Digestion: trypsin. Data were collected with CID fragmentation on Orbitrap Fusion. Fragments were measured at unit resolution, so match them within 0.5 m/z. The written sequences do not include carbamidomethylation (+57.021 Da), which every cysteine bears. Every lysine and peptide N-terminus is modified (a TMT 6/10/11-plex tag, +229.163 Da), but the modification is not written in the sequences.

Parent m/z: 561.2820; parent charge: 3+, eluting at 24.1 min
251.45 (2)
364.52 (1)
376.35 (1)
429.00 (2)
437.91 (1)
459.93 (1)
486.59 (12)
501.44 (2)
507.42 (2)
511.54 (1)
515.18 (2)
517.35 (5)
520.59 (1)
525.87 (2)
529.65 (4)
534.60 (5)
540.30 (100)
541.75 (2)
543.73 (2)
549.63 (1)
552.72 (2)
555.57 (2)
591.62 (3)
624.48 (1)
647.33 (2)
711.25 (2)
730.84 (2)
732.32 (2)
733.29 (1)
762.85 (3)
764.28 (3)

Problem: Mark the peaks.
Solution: 711.25 [y4], 591.62 [y8++], 501.44 [b2], 251.45 [b2++], 486.59 [b6++], 555.57 [precursor-H2O+++]

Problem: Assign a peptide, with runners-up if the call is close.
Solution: RDPEEDGM[+15.9949]MK (prob. 85%); else RDPEEDGMM[+15.9949]K (prob. 15%)
The peaks do not settle the modification site.